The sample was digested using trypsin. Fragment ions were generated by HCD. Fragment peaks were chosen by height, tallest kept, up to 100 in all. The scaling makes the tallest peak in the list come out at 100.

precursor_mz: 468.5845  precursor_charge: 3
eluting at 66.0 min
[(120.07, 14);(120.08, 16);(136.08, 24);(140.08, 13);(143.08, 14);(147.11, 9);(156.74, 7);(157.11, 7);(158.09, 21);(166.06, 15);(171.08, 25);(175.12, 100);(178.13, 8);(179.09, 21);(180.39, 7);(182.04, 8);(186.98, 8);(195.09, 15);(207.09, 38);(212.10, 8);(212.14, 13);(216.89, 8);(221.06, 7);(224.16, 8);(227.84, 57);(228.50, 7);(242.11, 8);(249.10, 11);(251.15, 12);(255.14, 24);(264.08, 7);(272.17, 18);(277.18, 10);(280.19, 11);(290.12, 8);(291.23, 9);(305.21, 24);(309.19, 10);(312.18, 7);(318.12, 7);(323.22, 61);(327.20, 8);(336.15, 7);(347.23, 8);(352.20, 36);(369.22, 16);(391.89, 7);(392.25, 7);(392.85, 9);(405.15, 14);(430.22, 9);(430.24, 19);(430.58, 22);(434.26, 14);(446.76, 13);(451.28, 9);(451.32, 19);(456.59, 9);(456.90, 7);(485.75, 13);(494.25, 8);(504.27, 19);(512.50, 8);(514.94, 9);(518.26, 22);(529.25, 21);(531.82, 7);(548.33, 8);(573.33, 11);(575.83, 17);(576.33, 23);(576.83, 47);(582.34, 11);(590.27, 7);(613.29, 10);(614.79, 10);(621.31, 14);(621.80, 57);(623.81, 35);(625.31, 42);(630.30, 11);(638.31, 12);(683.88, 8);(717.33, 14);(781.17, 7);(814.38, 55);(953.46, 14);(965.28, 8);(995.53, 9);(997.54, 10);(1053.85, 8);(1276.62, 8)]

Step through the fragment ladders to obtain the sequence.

The neutral mass of the precursor (m/z 468.5845, 3+) is 1402.732 Da.

We read the y series from the C-terminus, starting from water plus a proton (19.018):
y1 175.12: +156.10 = R
y2 272.17: +97.05 = P
y3 369.22: +97.05 = P
y4 529.25: +160.03 = C(+57.02)
y5 630.30: +101.05 = T
y6 717.33: +87.03 = S
y7 814.38: +97.05 = P
Final y -> MH+: 589.36 = a gap that fits E + R, or V + W, after taking off the terminal +304.21 (order open)

Putting the steps together: {589.36}PSTC(+57.02)PPR. This is not a full sequence.

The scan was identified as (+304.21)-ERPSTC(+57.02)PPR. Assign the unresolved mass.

The gap of 589.36 is (+304.21)-ER, calculated 589.351.
The whole peptide comes to 1402.731 Da, against 1402.732 measured.

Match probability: 99%
Assignments:
157.11 → y1-H2O
158.09 → y1-NH3
175.12 → y1
255.14 → y2-NH3
272.17 → y2
305.21 → whole tag
352.20 → y3-NH3
369.22 → y3
434.26 → b1
485.75 → y8²⁺
518.26 → b6²⁺
529.25 → y4
573.33 → b2-NH3
630.30 → y5
717.33 → y6
814.38 → y7
953.46 → y8-NH3